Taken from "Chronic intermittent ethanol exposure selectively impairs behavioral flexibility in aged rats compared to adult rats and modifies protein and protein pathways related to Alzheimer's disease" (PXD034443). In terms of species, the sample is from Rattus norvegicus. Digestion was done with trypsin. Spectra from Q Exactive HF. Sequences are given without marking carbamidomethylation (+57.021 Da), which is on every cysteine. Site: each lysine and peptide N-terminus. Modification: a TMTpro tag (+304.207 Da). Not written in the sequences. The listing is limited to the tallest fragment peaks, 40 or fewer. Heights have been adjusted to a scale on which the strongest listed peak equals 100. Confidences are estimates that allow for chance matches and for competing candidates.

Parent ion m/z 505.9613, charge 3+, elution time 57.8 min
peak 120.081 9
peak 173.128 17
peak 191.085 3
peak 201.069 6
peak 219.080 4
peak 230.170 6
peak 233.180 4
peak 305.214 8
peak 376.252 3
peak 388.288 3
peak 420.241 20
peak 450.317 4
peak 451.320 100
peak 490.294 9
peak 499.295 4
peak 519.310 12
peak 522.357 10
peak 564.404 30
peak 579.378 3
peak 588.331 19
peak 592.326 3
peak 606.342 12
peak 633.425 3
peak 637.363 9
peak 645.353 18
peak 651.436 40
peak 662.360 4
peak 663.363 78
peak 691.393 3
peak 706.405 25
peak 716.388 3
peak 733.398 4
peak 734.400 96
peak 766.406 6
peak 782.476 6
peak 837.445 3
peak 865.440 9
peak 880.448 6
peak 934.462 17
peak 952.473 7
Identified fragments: y1 451.320; y2 564.404; y3 651.436; y4 782.476; b1 420.241; b2 519.310; b3 606.342; b4 663.363; b5 734.400; b6 865.440; b7 952.473; y3-H2O 633.425; b3-H2O 588.331; b4-H2O 645.353; b5-H2O 716.388; b7-H2O 934.462; a5 706.405; a6 837.445; MS-CO internal 191.085; MS-H2O internal 201.069; MS internal 219.080; tag ion 305.214
Match: DVSGAMSLK [near certain, 99%]
Theoretical neutral mass: 1514.8624 Da | Backbone bonds with an ion: 8 of 8 | Order not shown by the fragments: none